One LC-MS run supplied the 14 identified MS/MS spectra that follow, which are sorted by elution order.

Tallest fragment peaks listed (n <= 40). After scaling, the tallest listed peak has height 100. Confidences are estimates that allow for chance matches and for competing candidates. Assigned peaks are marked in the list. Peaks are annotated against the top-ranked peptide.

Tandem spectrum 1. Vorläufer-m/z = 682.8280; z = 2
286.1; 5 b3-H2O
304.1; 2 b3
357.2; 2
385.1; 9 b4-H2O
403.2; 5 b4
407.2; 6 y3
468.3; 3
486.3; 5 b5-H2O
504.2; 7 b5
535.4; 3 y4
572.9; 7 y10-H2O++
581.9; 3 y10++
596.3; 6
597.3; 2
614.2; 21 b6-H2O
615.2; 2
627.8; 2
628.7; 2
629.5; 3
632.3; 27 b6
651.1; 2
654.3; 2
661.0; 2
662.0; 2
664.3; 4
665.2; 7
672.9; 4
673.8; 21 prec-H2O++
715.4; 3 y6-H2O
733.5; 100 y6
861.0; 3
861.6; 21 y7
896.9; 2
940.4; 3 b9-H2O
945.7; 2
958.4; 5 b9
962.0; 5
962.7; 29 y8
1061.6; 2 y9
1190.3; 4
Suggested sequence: SDTVTQPTQTMR [0.99]

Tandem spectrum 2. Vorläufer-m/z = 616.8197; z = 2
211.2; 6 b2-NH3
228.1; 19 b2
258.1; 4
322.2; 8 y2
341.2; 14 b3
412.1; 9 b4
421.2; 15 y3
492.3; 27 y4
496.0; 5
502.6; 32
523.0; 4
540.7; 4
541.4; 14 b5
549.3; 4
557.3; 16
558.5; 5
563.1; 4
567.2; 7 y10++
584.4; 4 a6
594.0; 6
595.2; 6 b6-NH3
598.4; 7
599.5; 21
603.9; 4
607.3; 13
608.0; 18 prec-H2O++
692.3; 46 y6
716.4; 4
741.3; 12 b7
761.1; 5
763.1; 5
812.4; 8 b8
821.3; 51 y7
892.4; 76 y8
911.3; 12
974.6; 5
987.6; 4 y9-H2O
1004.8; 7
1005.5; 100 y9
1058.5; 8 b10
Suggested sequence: VQLAEAEAVM[+15.9949]R [0.99]

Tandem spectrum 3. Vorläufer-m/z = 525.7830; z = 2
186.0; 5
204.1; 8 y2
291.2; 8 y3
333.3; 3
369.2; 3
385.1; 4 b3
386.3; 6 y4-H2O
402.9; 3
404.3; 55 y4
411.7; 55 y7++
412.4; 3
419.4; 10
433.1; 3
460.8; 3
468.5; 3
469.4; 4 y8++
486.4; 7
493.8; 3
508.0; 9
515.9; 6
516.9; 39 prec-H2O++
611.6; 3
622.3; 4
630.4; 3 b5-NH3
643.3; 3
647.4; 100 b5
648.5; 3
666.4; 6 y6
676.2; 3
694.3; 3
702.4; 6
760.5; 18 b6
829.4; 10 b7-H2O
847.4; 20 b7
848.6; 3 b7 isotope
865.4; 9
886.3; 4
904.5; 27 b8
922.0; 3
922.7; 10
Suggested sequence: LDRFDLSGK [0.99]

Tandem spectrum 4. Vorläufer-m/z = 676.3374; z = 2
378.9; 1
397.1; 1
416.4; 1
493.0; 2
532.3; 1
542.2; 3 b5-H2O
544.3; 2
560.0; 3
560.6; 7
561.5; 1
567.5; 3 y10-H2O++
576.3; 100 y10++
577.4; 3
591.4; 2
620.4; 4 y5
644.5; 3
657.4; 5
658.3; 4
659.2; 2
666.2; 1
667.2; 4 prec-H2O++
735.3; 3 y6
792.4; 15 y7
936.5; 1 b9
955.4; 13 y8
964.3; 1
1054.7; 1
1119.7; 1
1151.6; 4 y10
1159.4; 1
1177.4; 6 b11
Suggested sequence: SLPVYGDGM[+15.9949]QIR [0.99]

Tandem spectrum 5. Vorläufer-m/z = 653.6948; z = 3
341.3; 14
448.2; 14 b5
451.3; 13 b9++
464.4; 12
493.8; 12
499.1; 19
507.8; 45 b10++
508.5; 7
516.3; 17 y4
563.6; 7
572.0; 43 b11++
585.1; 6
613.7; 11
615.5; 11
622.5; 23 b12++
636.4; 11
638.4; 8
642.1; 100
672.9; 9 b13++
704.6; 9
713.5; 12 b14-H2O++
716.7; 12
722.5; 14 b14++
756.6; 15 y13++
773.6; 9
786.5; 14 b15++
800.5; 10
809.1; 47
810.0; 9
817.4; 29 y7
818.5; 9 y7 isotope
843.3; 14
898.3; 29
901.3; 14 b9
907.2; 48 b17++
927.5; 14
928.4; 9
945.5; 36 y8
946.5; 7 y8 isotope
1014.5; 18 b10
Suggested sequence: GPGHVPLDQIQTTVQLQK [0.99]

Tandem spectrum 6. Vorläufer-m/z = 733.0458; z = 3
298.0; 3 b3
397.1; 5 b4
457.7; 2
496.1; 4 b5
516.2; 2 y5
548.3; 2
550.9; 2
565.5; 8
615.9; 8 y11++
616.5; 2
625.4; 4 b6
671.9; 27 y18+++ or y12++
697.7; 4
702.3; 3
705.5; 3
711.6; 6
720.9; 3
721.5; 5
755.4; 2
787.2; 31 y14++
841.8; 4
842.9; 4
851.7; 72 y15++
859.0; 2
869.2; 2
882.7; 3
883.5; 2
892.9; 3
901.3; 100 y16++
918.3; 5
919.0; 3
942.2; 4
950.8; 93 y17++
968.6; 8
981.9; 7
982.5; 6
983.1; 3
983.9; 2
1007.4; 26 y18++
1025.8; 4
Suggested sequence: ALIVVEDNITTDHIM[+15.9949]PSNAK [0.99]

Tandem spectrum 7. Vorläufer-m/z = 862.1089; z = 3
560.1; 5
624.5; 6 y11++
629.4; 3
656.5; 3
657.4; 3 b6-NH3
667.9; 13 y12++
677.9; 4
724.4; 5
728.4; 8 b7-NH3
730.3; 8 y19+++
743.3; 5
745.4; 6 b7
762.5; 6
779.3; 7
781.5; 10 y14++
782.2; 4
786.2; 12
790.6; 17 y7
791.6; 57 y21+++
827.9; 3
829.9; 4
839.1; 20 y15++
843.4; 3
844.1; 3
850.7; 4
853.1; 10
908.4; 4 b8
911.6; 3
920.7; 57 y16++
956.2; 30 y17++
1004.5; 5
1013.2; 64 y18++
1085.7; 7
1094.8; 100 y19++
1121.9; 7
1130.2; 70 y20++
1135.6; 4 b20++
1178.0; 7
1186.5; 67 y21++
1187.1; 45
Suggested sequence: LVLAYNAYDNLSNNTKPTYNPAK [0.99]

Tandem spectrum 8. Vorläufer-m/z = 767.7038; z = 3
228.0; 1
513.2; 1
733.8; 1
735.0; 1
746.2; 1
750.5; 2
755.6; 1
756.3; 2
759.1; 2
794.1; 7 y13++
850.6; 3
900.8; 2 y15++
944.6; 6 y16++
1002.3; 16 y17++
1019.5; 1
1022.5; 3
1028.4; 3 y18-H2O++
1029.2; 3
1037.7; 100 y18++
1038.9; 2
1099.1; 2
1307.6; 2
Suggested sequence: NIADSTIYQTEQSLKEM[+15.9949]EGK [0.90]

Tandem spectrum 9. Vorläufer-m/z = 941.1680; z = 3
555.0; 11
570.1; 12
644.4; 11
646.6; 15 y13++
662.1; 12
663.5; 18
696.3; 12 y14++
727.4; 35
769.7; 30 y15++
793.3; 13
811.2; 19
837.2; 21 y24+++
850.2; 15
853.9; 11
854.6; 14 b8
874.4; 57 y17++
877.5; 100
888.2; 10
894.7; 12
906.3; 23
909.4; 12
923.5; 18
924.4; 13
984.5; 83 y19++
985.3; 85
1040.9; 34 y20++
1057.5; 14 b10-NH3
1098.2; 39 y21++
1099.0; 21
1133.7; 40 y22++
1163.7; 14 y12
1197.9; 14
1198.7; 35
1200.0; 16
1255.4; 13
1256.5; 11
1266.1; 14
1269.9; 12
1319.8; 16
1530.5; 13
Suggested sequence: IAEIEANLGYPIFVKPANM[+15.9949]GSSVGISK [0.90]

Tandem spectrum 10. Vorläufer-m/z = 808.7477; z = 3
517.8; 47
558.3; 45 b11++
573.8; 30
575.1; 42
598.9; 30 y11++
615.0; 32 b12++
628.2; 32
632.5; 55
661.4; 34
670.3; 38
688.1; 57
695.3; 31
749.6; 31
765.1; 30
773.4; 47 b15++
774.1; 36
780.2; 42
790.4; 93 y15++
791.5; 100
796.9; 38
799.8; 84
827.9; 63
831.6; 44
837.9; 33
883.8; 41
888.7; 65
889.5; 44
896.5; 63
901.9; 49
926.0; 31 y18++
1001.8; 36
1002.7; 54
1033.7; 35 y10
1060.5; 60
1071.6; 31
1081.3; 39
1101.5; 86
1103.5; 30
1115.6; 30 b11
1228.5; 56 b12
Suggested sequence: IC[+57.0215]GENITGGNVIYPGNLSTGIFK [0.90]

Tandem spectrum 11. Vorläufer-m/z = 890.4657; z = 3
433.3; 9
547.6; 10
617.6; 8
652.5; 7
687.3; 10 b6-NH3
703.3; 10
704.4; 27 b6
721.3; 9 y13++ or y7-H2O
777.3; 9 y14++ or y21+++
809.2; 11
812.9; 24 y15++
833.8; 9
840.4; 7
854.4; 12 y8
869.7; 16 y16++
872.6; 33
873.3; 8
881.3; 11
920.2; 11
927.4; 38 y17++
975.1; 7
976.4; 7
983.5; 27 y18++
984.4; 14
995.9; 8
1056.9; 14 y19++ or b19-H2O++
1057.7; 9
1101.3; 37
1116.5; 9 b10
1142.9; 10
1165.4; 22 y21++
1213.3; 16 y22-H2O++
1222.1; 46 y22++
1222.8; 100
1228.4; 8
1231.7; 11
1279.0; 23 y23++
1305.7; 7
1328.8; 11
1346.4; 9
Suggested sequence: IINESFIDIALENETIDLSHGLGR [0.90]

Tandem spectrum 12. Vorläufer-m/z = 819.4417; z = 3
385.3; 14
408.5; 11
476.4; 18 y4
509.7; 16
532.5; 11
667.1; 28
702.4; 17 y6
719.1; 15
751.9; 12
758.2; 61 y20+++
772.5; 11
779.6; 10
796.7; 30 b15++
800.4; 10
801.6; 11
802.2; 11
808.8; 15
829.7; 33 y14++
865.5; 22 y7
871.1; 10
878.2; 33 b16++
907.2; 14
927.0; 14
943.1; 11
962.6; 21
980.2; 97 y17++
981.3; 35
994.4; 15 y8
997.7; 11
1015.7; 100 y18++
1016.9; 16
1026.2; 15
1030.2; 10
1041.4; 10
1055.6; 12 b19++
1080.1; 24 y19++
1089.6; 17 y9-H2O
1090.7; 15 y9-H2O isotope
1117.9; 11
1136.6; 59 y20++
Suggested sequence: LALEAGEDPKNNPLEYILESIK [0.90]

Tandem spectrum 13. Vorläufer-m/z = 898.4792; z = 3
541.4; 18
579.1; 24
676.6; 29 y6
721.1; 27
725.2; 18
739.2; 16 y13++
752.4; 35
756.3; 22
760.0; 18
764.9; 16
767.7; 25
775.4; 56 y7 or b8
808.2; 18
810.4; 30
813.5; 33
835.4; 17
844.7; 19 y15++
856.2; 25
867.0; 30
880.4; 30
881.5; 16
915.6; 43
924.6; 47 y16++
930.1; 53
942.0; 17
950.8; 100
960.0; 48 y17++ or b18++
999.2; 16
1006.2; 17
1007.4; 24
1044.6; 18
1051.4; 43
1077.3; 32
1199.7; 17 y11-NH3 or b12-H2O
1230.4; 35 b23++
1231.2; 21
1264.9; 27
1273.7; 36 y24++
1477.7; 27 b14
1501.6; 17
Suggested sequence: M[+15.9949]LGSAVSIAC[+57.0215]PNFILNTIVAEELSK [0.90]

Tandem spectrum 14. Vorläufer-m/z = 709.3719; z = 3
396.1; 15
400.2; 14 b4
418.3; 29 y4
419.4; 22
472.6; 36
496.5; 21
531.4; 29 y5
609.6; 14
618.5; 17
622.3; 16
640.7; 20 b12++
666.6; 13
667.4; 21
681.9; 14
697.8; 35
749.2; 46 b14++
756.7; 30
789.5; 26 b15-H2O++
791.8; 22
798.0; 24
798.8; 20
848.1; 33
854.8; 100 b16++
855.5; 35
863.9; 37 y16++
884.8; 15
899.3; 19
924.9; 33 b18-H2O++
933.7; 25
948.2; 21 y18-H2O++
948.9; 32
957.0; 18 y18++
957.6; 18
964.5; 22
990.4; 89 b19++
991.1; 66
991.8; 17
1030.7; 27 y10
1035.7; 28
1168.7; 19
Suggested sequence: NVGENPDLEQALDTVLSAIK [0.90]

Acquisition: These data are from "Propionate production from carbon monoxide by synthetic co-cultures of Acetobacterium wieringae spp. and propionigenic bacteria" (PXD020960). Species in the dataset: Acetobacterium wieringae and Anaerotignum neopropionicum DSM 3847. The study asks how a synthetic co-culture of the carboxydotrophic acetogen Acetobacterium wieringae strain JM and the propionigenic Anaerotignum neopropionicum converts carbon monoxide into propionate. Co-cultures grown on CO with acetate were sampled for proteomics at the acetogenic phase (day 4) and at later propionigenic phases (days 11 and 15); gel lanes were cut into slices and measured separately. Conditions of this sample: strain: Acetobacterium wieringae strain JM + Anaerotignum neopropionicum DSM 3847; material: cell pellet; treatment: carbon monoxide with 20 mM acetate; medium: basal medium with 1 mM formate, 0.1 g/L yeast extract, 20 mM acetate, CO/N2/CO2 (50:30:20) headspace; time: day 4; extract: SDS lysate, in-gel trypsin digest; fraction: gel slice 2. Digestion of the proteins employed trypsin. Acquired on LTQ Orbitrap with CID. Low-resolution MS/MS; allow 0.5 m/z on fragment masses.